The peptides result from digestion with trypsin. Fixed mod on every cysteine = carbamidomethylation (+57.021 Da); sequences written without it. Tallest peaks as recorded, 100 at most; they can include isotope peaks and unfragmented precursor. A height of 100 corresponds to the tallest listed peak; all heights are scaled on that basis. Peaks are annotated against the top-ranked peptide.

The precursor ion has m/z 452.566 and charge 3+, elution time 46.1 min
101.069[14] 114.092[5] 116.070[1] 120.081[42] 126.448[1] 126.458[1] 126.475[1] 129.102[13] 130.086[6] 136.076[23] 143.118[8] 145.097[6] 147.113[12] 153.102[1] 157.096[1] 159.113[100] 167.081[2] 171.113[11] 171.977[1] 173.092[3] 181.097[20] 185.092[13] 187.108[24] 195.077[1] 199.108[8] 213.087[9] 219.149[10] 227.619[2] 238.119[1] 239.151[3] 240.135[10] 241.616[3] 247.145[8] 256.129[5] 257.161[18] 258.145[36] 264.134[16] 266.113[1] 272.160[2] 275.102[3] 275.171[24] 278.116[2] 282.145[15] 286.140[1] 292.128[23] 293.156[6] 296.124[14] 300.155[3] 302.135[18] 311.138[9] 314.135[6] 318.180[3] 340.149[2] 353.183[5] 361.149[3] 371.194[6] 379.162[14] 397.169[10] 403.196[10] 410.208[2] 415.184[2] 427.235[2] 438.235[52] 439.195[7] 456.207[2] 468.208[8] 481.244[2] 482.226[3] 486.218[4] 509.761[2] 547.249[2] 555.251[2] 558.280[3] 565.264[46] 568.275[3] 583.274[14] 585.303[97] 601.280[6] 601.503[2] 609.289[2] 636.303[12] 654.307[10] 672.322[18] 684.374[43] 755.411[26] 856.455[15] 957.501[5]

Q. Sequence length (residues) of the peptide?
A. 12 residues long.

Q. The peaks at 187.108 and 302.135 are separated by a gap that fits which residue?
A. The step is 115.027; aspartate (D) has residue mass 115.027 and matches it.

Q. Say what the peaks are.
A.
m/z 120.081: imm(F)
m/z 129.102: y1-H2O
m/z 130.086: y1-NH3
m/z 136.076: imm(Y)
m/z 143.118: internal AV-CO
m/z 145.097: internal TA-CO
m/z 147.113: y1
m/z 159.113: a2
m/z 171.113: internal AV
m/z 173.092: internal TA
m/z 181.097: internal PT-H2O
m/z 185.092: internal DP-CO
m/z 187.108: b2
m/z 199.108: internal PT
m/z 213.087: internal DP
m/z 219.149: internal VF-CO
m/z 247.145: internal VF
m/z 257.161: y2-H2O
m/z 258.145: y2-NH3
m/z 264.134: internal YQ-CO
m/z 272.160: internal TAV
m/z 275.171: y2
m/z 282.145: internal PTT-H2O
m/z 292.128: internal YQ
m/z 293.156: y4++
m/z 296.124: internal DPT-H2O
m/z 300.155: internal PTT
m/z 302.135: b3
m/z 311.138: internal FY
m/z 314.135: internal DPT
m/z 318.180: internal AVF
m/z 371.194: internal PTTA
m/z 410.208: internal VFY
m/z 415.184: internal DPTT
m/z 438.235: y3
m/z 439.195: internal FYQ
m/z 481.244: internal AVFY
m/z 482.226: b5-H2O
m/z 568.275: y4-NH3
m/z 583.274: b6-H2O
m/z 585.303: y4
m/z 601.280: b6
m/z 654.307: b7-H2O
m/z 672.322: b7
m/z 684.374: y5
m/z 755.411: y6
m/z 856.455: y7
m/z 957.501: y8

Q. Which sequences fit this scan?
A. SVDPTTAVFYQK
ID confidence: firm

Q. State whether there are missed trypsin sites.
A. The peptide contains none.

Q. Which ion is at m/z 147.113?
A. The m/z 147.113 peak is y1, meaning the last residue (K), charge 1+.